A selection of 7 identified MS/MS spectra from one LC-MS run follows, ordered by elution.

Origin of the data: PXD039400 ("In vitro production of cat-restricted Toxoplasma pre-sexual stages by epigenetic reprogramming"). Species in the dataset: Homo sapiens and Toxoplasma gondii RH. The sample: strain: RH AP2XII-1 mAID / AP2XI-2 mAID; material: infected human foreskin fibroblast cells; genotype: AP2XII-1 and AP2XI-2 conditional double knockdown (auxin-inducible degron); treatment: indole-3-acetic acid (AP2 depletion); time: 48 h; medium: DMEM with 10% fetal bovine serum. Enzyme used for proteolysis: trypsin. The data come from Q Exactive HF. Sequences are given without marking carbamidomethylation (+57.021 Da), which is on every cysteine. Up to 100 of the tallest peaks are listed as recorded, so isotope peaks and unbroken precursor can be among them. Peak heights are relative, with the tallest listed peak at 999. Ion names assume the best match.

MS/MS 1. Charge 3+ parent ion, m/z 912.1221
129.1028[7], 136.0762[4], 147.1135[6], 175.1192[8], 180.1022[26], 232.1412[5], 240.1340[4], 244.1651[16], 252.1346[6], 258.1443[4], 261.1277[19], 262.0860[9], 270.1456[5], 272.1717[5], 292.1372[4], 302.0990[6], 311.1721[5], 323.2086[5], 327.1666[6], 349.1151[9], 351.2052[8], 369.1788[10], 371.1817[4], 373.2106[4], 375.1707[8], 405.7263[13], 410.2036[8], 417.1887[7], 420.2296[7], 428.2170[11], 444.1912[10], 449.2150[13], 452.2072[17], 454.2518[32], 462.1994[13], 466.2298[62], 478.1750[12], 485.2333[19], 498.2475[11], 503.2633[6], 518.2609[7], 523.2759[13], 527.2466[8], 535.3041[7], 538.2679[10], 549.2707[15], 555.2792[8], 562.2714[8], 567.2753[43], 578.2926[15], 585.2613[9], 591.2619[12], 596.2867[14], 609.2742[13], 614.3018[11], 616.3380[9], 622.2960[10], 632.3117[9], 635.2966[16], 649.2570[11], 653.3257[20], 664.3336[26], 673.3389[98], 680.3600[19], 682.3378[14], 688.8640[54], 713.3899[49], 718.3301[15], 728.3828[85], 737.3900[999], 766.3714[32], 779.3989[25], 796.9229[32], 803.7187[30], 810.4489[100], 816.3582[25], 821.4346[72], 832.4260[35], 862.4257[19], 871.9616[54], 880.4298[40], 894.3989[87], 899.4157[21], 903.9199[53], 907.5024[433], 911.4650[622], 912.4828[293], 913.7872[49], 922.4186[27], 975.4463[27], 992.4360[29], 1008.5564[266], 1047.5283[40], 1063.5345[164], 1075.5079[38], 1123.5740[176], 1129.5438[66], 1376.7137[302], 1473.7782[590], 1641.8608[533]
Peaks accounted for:
y1 +K 147.1135
y3 +PE 373.2106
y5 +SR 616.3380
y6 +P 713.3899
y7 +P 810.4489
y7(2+) 405.7263
y8 +P 907.5024
y8(2+) 454.2518
y9 +T 1008.5564
y10 +D 1123.5740
y13 +PGV 1376.7137
y13(2+) 688.8640
y14 +P 1473.7782
y14(2+) 737.3900
y16 +PA 1641.8608
y16(2+) 821.4346
y17(2+) +T 871.9616
y22(2+) 1063.5345
b2 +IM(+15.99) 261.1277
b3 +N 375.1707
b4 +S 462.1994
b5 +F 609.2742
b10 992.4360
y1-H2O 129.1028
y2-H2O 258.1443
y13-NH3(2+) 680.3600
y14-H2O(2+) 728.3828
b3-CH4SO 311.1721
b4-H2O 444.1912
b5-H2O 591.2619
b6-NH3 649.2570
b11-H2O 1075.5079
int. PPG 252.1346
int. M(+15.99)N 262.0860
int. ATP 270.1456
int. PSAA 327.1666
int. M(+15.99)NS 349.1151
int. PPGV 351.2052
int. PGVD 369.1788
int. PSAAT 428.2170
int. PPGVD 466.2298
int. PPGVDT 567.2753
Peptide call: IM(+15.99)NSFGPSAATPAPPGVDTPPPSRPEK - 0.90
Order not shown by the fragments: I1-M2, G6-A10, P12-A13, P15-V17, S23-R24, P25-E26

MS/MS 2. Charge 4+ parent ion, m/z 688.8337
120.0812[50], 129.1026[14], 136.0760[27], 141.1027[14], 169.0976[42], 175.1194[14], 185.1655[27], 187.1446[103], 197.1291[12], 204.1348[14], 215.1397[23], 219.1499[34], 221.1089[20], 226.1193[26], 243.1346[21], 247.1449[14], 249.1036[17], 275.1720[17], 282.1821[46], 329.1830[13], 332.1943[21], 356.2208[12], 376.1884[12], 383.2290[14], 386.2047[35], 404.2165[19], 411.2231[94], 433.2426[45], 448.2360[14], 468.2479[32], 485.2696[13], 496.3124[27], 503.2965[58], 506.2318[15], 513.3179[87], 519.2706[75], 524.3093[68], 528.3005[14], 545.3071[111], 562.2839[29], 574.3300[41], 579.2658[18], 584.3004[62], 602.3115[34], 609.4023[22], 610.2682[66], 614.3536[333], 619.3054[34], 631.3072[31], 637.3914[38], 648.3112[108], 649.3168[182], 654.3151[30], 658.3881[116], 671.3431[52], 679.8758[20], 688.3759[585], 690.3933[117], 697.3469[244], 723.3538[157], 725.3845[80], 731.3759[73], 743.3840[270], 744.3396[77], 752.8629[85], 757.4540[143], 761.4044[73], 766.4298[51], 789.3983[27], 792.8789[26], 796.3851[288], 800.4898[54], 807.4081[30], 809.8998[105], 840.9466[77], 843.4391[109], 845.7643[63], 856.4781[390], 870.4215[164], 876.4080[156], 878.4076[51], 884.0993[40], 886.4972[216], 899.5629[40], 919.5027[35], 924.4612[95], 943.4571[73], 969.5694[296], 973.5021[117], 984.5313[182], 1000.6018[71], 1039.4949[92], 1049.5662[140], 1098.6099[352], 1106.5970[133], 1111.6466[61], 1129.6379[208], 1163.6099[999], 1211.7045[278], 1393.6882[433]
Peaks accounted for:
y1 +R 175.1194
y3 +CI 448.2360
y4 +A 519.2706
y5 +E 648.3112
y6 +L 761.4044
y7 +Y 924.4612
y8 +D 1039.4949
y9(2+) +K 584.3004
y11 +PE 1393.6882
y11(2+) 697.3469
y13(2+) +PQ 809.8998
b5 610.2682
b6 +I 723.3538
b7 +F 870.4215
y6-H2O 743.3840
y12-NH3(2+) 752.8629
F immonium 120.0812
Y immonium 136.0760
Peptide call: M(+15.99)HPVEIFYTPQPEKDYLEACIR - 0.99
Order not shown by the fragments: M1-E5, Y8-T9, P10-Q11, P12-E13, C20-I21

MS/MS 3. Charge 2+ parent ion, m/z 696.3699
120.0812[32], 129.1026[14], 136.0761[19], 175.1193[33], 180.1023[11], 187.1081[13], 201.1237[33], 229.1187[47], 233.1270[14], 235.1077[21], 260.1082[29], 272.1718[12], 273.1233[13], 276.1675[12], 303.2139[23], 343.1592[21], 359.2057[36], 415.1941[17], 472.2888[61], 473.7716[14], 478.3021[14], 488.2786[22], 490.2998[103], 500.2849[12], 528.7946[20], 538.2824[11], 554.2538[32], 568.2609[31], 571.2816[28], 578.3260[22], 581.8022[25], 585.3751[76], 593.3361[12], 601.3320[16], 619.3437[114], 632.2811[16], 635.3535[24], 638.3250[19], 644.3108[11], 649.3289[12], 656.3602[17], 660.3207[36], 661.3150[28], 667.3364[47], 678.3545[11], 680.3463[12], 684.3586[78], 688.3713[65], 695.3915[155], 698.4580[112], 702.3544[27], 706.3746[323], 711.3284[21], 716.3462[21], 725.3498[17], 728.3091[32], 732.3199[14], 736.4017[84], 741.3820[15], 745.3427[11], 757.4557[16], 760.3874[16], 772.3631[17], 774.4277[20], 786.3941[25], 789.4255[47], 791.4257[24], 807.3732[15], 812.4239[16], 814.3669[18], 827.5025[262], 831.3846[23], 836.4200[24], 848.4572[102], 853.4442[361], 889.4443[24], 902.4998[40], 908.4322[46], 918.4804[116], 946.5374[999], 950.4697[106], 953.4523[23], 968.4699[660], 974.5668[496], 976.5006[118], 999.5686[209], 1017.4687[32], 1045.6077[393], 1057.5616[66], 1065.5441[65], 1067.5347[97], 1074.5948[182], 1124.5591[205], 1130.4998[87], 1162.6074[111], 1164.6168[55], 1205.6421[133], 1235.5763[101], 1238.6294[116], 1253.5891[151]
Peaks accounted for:
y1 +R 175.1193
y4 +VVD 488.2786
y5 +F 635.3535
y6 +T 736.4017
y8 +PI 946.5374
y8(2+) 473.7716
y9 +Q 1074.5948
y10 +M 1205.6421
b2 +SV 187.1081
y2-NH3 273.1233
y9-NH3 1057.5616
y9-H2O(2+) 528.7946
F immonium 120.0812
Peptide call: SVMQPITFVVDR - 0.90
Order not shown by the fragments: S1-V2, P5-I6, V9-D11
Apparently also in the isolation window: ASGQAFELILSPR (2+), giving y2 272.1718, y3 359.2057, b5 415.1941, y4 472.2888, y5 585.3751, y6 698.4580, y7 827.5025, y8 974.5668, y9 1045.6077

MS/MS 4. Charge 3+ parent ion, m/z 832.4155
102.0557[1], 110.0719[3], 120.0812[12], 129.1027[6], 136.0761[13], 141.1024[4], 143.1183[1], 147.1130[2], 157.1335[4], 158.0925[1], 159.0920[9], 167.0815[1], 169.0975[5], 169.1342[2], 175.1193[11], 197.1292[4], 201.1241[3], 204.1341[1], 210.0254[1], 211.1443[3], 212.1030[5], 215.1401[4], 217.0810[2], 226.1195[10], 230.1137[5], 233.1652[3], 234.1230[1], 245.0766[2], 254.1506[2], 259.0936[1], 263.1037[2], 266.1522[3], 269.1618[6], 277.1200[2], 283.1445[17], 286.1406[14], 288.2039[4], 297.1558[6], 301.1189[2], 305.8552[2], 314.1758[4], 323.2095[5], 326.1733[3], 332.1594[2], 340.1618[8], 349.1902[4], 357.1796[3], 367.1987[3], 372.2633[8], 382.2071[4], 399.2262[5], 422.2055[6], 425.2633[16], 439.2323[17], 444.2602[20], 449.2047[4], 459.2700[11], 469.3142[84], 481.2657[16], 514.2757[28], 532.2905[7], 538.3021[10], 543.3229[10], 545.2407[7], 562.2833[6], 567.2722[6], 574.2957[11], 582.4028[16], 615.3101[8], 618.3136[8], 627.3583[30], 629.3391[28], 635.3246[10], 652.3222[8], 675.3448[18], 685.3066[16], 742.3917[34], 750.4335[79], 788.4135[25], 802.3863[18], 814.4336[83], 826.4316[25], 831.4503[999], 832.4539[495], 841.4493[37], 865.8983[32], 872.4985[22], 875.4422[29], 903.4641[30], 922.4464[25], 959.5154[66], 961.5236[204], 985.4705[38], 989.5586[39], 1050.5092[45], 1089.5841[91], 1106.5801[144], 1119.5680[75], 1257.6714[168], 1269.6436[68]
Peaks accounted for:
y1 +R 175.1193
y3 +IH 425.2633
y6 +PLD 750.4335
y8 +PN 961.5236
y8(2+) 481.2657
y10 +GA 1089.5841
y12 +PA 1257.6714
y12(2+) 629.3391
b2 +VP 197.1292
b4 +NA 382.2071
y1-NH3 158.0925
a2 169.1342
int. PAG 226.1195
int. PAGA 297.1558
int. PLD 326.1733
int. GAPN 340.1618
int. PNAFD 545.2407
H immonium 110.0719
F immonium 120.0812
Y immonium 136.0761
W immonium 159.0920
Peptide call: VPNAFDGTYSWPAGAPNPLDIHR - 0.90
Order not shown by the fragments: V1-P2, N3-A4, F5-W11, P12-A13, G14-A15, P16-N17, P18-D20, I21-H22

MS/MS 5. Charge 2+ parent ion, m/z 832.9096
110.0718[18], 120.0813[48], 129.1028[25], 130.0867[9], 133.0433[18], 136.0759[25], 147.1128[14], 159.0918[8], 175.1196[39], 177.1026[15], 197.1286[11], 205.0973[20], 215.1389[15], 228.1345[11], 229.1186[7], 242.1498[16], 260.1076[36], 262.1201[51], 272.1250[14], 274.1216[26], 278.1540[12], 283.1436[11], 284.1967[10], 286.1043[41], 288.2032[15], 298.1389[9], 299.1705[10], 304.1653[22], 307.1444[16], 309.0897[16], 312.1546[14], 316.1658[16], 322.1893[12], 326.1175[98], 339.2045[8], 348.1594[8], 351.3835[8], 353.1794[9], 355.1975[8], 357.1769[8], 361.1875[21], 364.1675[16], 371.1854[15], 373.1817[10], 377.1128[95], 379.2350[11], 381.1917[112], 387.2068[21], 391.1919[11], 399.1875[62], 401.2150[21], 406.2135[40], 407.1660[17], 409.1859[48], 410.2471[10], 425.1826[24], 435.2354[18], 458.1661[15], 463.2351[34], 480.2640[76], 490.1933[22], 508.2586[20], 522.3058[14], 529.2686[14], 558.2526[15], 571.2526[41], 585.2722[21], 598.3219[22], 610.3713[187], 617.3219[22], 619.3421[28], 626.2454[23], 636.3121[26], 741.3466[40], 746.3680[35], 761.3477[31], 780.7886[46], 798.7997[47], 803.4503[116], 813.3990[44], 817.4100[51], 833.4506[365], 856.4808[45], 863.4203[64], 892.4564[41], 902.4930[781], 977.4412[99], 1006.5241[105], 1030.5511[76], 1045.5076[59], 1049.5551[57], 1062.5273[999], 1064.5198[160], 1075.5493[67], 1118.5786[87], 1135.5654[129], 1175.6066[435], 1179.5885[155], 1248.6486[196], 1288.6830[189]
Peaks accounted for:
y1 +R 175.1196
y2 +F 322.1893
y7 902.4930
y8 +C 1062.5273
y9 +I 1175.6066
y10 +L 1288.6830
b3 +SEC 377.1128
b4 +L 490.1933
y8-NH3 1045.5076
b5-H2O 585.2722
int. CL 274.1216
int. CLI 387.2068
F immonium 120.0813
C(cam) immonium 133.0433
Peptide call: SECLICPPCLIFR - 0.85
Order not shown by the fragments: S1-C3, P7-I11

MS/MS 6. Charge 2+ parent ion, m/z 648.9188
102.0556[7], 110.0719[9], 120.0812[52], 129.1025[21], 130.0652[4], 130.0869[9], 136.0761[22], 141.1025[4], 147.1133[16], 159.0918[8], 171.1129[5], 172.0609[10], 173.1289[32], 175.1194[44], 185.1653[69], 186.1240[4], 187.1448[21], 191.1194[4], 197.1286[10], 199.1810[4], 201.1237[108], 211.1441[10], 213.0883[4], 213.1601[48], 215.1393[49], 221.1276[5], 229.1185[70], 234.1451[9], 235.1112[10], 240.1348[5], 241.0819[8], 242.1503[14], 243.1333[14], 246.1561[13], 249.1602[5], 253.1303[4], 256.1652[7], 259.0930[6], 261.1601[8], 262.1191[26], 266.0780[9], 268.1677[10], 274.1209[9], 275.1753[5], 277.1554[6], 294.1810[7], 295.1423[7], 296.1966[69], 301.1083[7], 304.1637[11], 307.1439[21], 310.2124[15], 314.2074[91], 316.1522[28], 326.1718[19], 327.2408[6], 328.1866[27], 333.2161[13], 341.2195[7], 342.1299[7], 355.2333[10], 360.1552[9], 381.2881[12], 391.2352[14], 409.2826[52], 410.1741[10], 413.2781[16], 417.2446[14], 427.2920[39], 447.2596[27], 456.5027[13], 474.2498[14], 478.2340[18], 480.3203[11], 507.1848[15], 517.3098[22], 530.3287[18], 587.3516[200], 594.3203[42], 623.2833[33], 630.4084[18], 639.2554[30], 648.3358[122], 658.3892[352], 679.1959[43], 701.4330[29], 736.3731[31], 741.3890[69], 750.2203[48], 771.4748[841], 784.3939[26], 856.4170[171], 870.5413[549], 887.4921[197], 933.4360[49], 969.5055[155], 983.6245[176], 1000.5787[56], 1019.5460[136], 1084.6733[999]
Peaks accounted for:
y1 +R 175.1194
y2 +E 304.1637
y3 +I 417.2446
y4 +I 530.3287
y5 +G 587.3516
y6 +A 658.3892
y7 +I 771.4748
y8 +V 870.5413
y9 +L 983.6245
y10 +T 1084.6733
b2 +VI 213.1601
b3 +T 314.2074
b4 +L 427.2920
b3-H2O 296.1966
b4-H2O 409.2826
a2 185.1653
int. GI 171.1129
int. IT-CO 187.1448
int. IT-H2O 197.1286
int. IT 215.1393
int. IAG 242.1503
int. IE 243.1333
int. VIAG 341.2195
int. IAGI 355.2333
E immonium 102.0556
Peptide call: VITLVIAGIIER - 0.99
Order not shown by the fragments: V1-I2

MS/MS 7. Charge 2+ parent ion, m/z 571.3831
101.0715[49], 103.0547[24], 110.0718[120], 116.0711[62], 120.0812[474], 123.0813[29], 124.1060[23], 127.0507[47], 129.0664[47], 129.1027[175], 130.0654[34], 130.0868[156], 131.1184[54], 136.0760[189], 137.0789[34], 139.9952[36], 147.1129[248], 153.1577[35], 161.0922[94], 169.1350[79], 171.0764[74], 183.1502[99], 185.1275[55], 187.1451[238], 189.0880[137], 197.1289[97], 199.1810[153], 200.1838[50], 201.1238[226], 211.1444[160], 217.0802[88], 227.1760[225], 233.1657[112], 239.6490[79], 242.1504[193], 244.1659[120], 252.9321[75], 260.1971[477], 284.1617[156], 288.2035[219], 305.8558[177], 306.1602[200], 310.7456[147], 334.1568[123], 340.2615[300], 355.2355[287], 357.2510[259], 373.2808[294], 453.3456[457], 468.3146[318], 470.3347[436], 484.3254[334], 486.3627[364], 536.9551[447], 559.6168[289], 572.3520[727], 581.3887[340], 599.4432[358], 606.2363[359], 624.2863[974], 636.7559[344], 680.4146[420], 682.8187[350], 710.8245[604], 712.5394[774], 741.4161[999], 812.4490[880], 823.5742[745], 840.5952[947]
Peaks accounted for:
y1 +K 147.1129
y2 +L 260.1971
y3 +L 373.2808
y4 +L 486.3627
y5 +L 599.4432
y6 +L 712.5394
y7 +Q 840.5952
b2 +ST 189.0880
y1-H2O 129.1027
y1-NH3 130.0868
y7-NH3 823.5742
b2-H2O 171.0764
b3-H2O 284.1617
a2 161.0922
int. LLL 340.2615
int. LQL 355.2355
int. LLLL 453.3456
int. LQLL 468.3146
Q immonium 101.0715
Peptide call: STLQLLLLLK - 0.99
Order not shown by the fragments: S1-T2